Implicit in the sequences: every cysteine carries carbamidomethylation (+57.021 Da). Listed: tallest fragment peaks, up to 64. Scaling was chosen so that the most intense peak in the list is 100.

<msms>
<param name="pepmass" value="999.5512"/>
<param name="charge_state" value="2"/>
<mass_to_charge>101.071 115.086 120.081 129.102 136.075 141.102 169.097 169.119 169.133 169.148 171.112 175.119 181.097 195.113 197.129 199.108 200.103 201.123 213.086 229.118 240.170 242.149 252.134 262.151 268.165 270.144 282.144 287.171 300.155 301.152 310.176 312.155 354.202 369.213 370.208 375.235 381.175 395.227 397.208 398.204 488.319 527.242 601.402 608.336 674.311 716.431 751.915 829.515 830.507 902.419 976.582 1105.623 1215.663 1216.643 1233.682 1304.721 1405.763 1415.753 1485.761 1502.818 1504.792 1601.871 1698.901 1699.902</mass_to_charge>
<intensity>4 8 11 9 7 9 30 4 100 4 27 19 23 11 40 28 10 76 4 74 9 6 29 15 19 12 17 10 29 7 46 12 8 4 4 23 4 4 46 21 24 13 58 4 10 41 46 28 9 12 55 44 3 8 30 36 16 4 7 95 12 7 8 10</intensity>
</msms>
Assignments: 175.12 = y1, 262.15 = y2, 375.24 = y3, 488.32 = y4, 601.40 = y5, 716.43 = y6, 829.52 = y7, 976.58 = y8, 1105.62 = y9, 1233.68 = y10, 1304.72 = y11, 1405.76 = y12, 1502.82 = y13, 751.92 = y13^2, 229.12 = b2, 300.16 = b3, 397.21 = b4, 1215.66 = y10-H2O, 608.34 = y10-H2O^2, 282.14 = b3-H2O, 201.12 = a2, 369.21 = a4, 141.10 = internal AP-CO, 169.10 = internal AP, 169.13 = internal PV-CO, 171.11 = internal PT-CO, 181.10 = internal PT-H2O, 197.13 = internal PV, 199.11 = internal PT, 200.10 = internal AQ, 252.13 = internal PTA-H2O, 268.17 = internal APV, 270.14 = internal PTA, 301.15 = internal TAQ, 395.23 = internal PVPT, 398.20 = internal PTAQ, 527.24 = internal PTAQE, 674.31 = internal PTAQEF, 101.07 = Q immonium, 120.08 = F immonium
What it could be:
- DIAPVPTAQEFIDIILSR (0.99)
Mods: none
Chemical formula: C91H148N22O28
Monoisotopic mass: 1997.0833 Da
Precursor error: +2.3 ppm
Backbone bonds with an ion: 16 of 17
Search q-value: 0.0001
Protein's organism: Neurospora crassa
Neutral mass: 1997.088 Da
Order not fixed by the main ion series: D1-I2

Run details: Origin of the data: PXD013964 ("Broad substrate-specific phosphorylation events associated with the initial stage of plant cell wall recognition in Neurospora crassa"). The sample derives from Neurospora crassa. Experimental condition: strain: FGSC 2489; genotype: wild type; medium: Vogel's salts, pre-grown on 2% sucrose; treatment: glucomannodextrins; dose: 2 mM; time: 2 minute. Digestion: trypsin. Instrument: Q Exactive.